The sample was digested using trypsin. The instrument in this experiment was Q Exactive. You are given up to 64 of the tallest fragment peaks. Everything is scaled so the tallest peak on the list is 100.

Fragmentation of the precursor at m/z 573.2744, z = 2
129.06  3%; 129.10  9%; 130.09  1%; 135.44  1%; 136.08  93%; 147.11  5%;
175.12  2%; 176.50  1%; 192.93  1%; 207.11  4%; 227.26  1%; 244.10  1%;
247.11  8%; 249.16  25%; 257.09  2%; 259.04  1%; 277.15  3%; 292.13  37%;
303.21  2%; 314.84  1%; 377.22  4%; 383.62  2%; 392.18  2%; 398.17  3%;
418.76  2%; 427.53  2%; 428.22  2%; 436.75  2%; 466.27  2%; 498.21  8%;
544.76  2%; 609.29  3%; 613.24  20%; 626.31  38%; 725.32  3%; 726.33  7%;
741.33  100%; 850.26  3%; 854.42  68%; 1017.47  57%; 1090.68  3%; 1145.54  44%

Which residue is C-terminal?
Residue: lysine (K).

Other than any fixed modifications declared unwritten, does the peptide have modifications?
Yes, it bears carbamidomethylation on C6.

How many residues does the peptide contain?
9 residues long.

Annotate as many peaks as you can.
b2 at 129.06, y1-18 at 129.10, y1-17 at 130.09, imm(Y) at 136.08, y1 at 147.11, int(YI-28) at 249.16, int(YI) at 277.15, b3 at 292.13, y2 at 303.21, int(YID) at 392.18, y3 at 466.27, y8^2 at 544.76, y4-17 at 609.29, y4 at 626.31, y5 at 741.33, y6 at 854.42, y7 at 1017.47, precursor at 1145.54

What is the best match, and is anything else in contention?
  GAYIDC(cam)YRK (99%)

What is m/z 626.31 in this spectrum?
What appears at m/z 626.31 is y4, namely the last 4 residues (CYRK), charge 1+.

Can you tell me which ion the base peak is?
m/z 741.33 represents y5, namely the last 5 residues (DCYRK), charge 1+.

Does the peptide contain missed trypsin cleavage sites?
1, located after R8.